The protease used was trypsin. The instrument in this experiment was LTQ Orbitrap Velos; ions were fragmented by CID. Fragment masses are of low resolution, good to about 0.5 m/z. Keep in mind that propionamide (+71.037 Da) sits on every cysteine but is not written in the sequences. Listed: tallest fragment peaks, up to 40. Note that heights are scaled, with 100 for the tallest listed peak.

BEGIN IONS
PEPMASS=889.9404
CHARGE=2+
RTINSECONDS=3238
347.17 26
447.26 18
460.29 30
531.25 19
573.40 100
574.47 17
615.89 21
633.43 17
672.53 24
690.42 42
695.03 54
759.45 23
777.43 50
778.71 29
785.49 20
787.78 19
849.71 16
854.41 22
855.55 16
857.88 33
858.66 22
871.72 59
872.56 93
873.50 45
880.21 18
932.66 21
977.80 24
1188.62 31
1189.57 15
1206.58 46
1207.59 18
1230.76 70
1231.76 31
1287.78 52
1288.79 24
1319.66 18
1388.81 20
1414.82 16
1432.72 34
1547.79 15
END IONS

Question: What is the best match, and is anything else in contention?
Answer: GFGETGPSNM[Oxidation]LVLIDGR
Confidence: almost certain, 99%
Runners-up: nothing close

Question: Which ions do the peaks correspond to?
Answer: {"y3": 347.17, "y4": 460.29, "b6-H2O": 531.25, "y5": 573.40, "y5 13C": 574.47, "y11 2+": 615.89, "y6": 672.53, "y13 2+": 695.03, "y14 2+": 759.45, "y7": 785.49, "y8": 932.66, "b12-H2O": 1188.62, "b12": 1206.58, "b12 13C": 1207.59, "y11": 1230.76, "y11 13C": 1231.76, "y12": 1287.78, "y12 13C": 1288.79, "b13": 1319.66, "y13": 1388.81, "b14-H2O": 1414.82, "b14": 1432.72, "b15": 1547.79}

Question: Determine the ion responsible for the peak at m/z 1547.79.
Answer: For m/z 1547.79, the assignment is b15: the first 15 residues (GFGETGPSNMLVLID), charge 1+.